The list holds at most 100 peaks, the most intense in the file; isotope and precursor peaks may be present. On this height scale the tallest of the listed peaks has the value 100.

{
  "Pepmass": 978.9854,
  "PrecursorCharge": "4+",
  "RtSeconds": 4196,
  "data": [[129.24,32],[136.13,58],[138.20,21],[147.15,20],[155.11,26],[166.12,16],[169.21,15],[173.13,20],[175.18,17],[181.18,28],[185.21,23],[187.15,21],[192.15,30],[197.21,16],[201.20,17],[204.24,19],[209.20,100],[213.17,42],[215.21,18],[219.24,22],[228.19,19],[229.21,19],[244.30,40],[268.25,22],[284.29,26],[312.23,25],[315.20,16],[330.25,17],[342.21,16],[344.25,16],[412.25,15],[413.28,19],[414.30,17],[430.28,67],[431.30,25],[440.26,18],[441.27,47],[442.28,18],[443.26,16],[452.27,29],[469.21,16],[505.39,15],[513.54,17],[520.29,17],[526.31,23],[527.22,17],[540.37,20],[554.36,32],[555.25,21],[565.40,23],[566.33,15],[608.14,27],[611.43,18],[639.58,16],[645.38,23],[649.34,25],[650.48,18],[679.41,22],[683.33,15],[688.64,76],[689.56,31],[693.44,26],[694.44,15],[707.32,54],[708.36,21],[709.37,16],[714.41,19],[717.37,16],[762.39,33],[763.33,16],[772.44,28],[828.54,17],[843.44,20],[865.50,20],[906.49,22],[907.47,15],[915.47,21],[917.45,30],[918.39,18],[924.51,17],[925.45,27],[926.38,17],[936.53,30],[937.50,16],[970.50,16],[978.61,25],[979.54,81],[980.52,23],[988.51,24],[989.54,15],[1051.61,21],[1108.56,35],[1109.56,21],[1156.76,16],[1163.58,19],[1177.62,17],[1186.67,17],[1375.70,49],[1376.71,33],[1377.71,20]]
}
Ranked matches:
* AHPDVELYTASIDQGLN(deam)EHGYIIPGLGDAGDKIFGTK: 30%
* AHPDVELYTASIDQ(deam)GLNEHGYIIPGLGDAGDKIFGTK: 25%
* AHPDVELYTASIDQGLNEHGYIIPGLGDAGDKIFGTK via the M+1 peak: 15%
Ion assignments (top candidate):
ion	m/z
Imm-Y	136.13
y1	147.15
a2	181.18
b2	209.20
y4	452.27
b5	520.29
y10++	526.31
y5	565.40
y12++	611.43
b6	649.34
y14++	688.64
y6	693.44
y6 isotope	694.44
b13++	707.32
b7	762.39
b7 isotope	763.33
y8	865.50
b8	925.45
b8 isotope	926.38
y9	936.53
y9 isotope	937.50
y10	1051.61
y11	1108.56
y11 isotope	1109.56
b21++	1156.76
y14	1375.70
y14 isotope	1376.71

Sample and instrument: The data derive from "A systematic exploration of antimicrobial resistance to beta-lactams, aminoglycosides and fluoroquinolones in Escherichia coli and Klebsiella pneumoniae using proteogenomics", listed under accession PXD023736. The biological material was derived from Escherichia coli. Proteins were digested with trypsin. Which instrument and fragmentation? Orbitrap Fusion Lumos and HCD. Expect fragment mass errors of up to 0.5 m/z.